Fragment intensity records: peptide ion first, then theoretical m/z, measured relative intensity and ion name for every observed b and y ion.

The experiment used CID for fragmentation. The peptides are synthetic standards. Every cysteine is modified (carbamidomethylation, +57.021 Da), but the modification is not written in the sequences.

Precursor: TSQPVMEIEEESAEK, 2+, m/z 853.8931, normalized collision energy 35
    276.155 0.01 <y2>
    317.146 0.02 <b3>
    347.193 0.02 <y3>
    434.225 0.06 <y4>
    513.267 0.04 <b5>
    563.267 0.04 <y5>
    597.763 0.02 <y10(2+)>
    644.307 0.08 <b6>
    692.310 0.09 <y6>
    695.824 0.22 <y12(2+)>
    759.853 0.31 <y13(2+)>
    773.350 0.07 <b7>
    803.369 0.03 <y14(2+)>
    821.352 0.27 <y7>
    886.434 0.05 <b8>
    934.436 0.16 <y8>
    1015.477 0.03 <b9>
    1063.479 0.22 <y9>
    1144.519 0.02 <b10>
    1194.519 0.24 <y10>
    1273.562 0.03 <b11>
    1293.588 0.04 <y11>
    1360.594 0.01 <b12>
    1390.641 1.00 <y12>
    1560.673 0.03 <b14>

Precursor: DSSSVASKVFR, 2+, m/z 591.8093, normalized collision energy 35
    175.119 0.06 <y1>
    203.066 0.06 <b2>
    290.098 0.02 <b3>
    318.695 0.01 <y5(2+)>
    322.187 0.11 <y2>
    354.214 0.05 <y6(2+)>
    377.130 0.03 <b4>
    403.748 0.16 <y7(2+)>
    421.256 0.22 <y3>
    431.219 0.02 <b9(2+)>
    447.264 0.21 <y8(2+)>
    476.199 0.04 <b5>
    490.780 0.35 <y9(2+)>
    534.296 0.65 <y10(2+)>
    547.236 0.04 <b6>
    549.351 0.15 <y4>
    634.268 0.01 <b7>
    636.383 0.47 <y5>
    707.420 1.00 <y6>
    762.363 0.01 <b8>
    806.488 0.22 <y7>
    861.431 0.05 <b9>
    893.520 0.15 <y8>
    980.552 0.05 <y9>
    1008.500 0.04 <b10>

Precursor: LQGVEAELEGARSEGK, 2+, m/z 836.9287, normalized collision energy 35
    242.150 0.05 <b2>
    299.171 0.11 <b3>
    333.177 0.02 <y3>
    398.240 0.07 <b4>
    420.209 0.11 <y4>
    473.751 0.01 <y9(2+)>
    527.282 0.06 <b5>
    538.273 0.03 <y10(2+)>
    573.791 0.07 <y11(2+)>
    576.310 0.38 <y5>
    598.320 0.05 <b6>
    627.328 0.03 <b12(2+)>
    638.312 0.12 <y12(2+)>
    647.347 0.13 <y6>
    670.844 0.04 <b13(2+)>
    687.847 0.15 <y13(2+)>
    704.369 1.00 <y7>
    716.357 0.90 <y14(2+)>
    727.362 0.17 <b7>
    735.365 0.20 <b14(2+)>
    763.876 0.05 <b15(2+)>
    780.387 0.13 <y15(2+)>
    946.495 0.81 <y9>
    969.489 0.12 <b9>
    1026.510 0.03 <b10>
    1075.538 0.52 <y10>
    1097.547 0.06 <b11>
    1146.575 0.70 <y11>
    1253.648 0.25 <b12>
    1275.618 0.82 <y12>
    1340.680 0.07 <b13>
    1374.686 0.06 <y13>
    1431.707 0.60 <y14>
    1469.723 0.50 <b14>
    1526.745 0.06 <b15>

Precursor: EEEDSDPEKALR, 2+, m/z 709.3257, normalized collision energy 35
    259.092 0.02 <b2>
    288.203 0.05 <y2>
    357.219 0.13 <y6(2+)>
    359.240 0.15 <y3>
    388.135 0.01 <b3>
    458.248 0.29 <y8(2+)>
    487.335 0.31 <y4>
    503.162 0.05 <b4>
    515.762 0.22 <y9(2+)>
    580.283 0.39 <y10(2+)>
    590.194 0.03 <b5>
    616.378 0.04 <y5>
    622.270 0.02 <b11(2+)>
    644.804 0.30 <y11(2+)>
    713.430 1.00 <y6>
    828.457 0.16 <y7>
    915.489 0.36 <y8>
    931.316 0.08 <b8>
    1030.516 0.17 <y9>
    1059.411 0.01 <b9>
    1130.448 0.03 <b10>
    1159.559 0.09 <y10>
    1243.532 0.08 <b11>

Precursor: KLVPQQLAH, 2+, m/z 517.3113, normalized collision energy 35
    156.077 0.08 <y1>
    227.114 0.03 <y2>
    242.186 0.03 <b2>
    340.198 0.02 <y3>
    341.255 0.36 <b3>
    347.716 0.05 <b6(2+)>
    396.722 0.02 <y7(2+)>
    468.257 0.02 <y4>
    566.366 0.02 <b5>
    596.315 0.01 <y5>
    693.368 1.00 <y6>
    694.425 0.20 <b6>
    792.436 0.22 <y7>
    807.509 0.05 <b7>
    878.546 0.31 <b8>
    905.520 0.16 <y8>

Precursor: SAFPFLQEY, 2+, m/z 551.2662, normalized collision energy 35
    182.081 0.25 <y1>
    306.145 0.40 <b3>
    311.124 0.20 <y2>
    403.198 0.10 <b4>
    439.182 0.88 <y3>
    663.350 1.00 <b6>
    699.335 0.08 <y5>
    791.409 0.36 <b7>
    796.388 0.99 <y6>
    920.451 0.40 <b8>
    943.456 0.04 <y7>

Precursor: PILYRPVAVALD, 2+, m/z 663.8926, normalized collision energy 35
    211.144 0.02 <b2>
    247.129 0.05 <y2>
    318.166 0.04 <y3>
    324.228 0.02 <b3>
    417.234 0.02 <y4>
    455.779 0.06 <b8(2+)>
    487.292 0.01 <b4>
    488.271 0.01 <y5>
    505.313 0.25 <b9(2+)>
    540.832 1.00 <b10(2+)>
    597.374 0.41 <b11(2+)>
    643.393 0.06 <b5>
    684.393 0.03 <y7>
    839.514 0.05 <b7>
    840.494 0.04 <y8>
    910.551 0.09 <b8>
    1003.557 0.04 <y9>
    1009.619 0.22 <b9>
    1080.656 0.21 <b10>
    1116.641 0.09 <y10>

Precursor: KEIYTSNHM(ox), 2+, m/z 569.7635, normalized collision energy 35
    166.053 0.12 <y1>
    258.145 0.15 <b2>
    303.112 0.07 <y2>
    371.229 0.32 <b3>
    441.195 0.02 <y7(2+)>
    487.241 0.44 <b8(2+)>
    504.187 0.24 <y4>
    505.716 0.10 <y8(2+)>
    534.292 0.27 <b4>
    605.235 0.56 <y5>
    635.340 0.05 <b5>
    768.298 0.59 <y6>
    836.415 0.12 <b7>
    881.382 1.00 <y7>
    973.474 0.17 <b8>
    1010.425 0.95 <y8>